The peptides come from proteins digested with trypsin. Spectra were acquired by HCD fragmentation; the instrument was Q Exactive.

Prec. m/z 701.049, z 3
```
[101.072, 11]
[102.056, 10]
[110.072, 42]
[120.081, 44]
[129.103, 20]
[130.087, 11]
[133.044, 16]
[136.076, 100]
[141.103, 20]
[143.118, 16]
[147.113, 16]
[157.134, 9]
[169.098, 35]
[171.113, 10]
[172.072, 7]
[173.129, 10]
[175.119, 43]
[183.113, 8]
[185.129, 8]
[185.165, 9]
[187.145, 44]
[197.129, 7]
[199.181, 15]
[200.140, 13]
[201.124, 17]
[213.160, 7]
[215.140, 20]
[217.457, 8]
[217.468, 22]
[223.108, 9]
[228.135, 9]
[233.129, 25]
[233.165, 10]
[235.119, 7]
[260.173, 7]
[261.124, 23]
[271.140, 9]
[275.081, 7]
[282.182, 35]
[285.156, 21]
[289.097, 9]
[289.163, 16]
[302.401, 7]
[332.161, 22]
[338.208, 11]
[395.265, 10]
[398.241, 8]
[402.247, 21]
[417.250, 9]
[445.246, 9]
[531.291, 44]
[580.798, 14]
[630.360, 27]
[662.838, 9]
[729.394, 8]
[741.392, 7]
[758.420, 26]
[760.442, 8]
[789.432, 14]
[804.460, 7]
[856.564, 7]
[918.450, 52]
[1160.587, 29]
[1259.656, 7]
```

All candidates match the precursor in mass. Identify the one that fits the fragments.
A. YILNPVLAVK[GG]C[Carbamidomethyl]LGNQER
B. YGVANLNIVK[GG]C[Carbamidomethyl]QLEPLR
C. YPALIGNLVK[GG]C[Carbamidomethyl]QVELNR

C.

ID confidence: 0.99
Ions assigned: immonium Q at 101.072, immonium E at 102.056, immonium C(cam) at 133.044, immonium Y at 136.076, PA-CO internal at 141.103, IG-CO internal at 143.118, AL-CO internal at 157.134, PA internal at 169.098, IG internal at 171.113, GN internal at 172.072, y1 at 175.119, AL internal at 185.129, LV-CO internal at 185.165, NL-CO internal at 200.140, LV internal at 213.160, NL internal at 228.135, a2 at 233.129, b2 at 261.124, PAL internal at 282.182, IGN internal at 285.156, C[Carbamidomethyl]Q internal at 289.097, y2 at 289.163, b3 at 332.161, PALI internal at 395.265, LIGN internal at 398.241, y3 at 402.247, a4 at 417.250, b4 at 445.246, y4 at 531.291, y8^2+ at 580.798, y5 at 630.360, b7 at 729.394, y6-NH3 at 741.392, y6 at 758.420, y7 at 918.450, y8 at 1160.587, y9 at 1259.656